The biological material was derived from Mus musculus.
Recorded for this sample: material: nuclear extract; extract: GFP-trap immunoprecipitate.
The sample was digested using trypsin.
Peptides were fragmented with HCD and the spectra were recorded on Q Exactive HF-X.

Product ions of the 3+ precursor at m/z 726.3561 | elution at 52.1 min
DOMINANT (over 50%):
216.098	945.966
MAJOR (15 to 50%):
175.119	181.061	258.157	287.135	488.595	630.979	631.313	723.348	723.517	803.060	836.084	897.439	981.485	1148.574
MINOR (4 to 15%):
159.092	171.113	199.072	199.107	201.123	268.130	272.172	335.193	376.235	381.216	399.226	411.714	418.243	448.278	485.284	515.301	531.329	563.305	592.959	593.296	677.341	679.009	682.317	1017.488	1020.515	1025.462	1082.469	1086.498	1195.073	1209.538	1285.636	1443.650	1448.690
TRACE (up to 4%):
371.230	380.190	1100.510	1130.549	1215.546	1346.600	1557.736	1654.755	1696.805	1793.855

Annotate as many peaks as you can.
y3-H2O++ 159.092, internal-PT-CO 171.113, b2-NH3 199.072, internal-PT 199.107, internal-LS 201.123, b2 216.098, b3 287.135, y3 335.193, y4 448.278, y5 563.305, y17+++ 630.979, y17+++ M+1 631.313, y16++ 897.439, y17++ 945.966, y18++ 981.485, y9 1020.515, b10 1086.498, y11 1148.574, y12 1285.636, y13 1448.690, y15 1696.805, y16 1793.855

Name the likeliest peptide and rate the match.
SQAPPTFYHGASQELDLSTK
Certainty: secure, 99%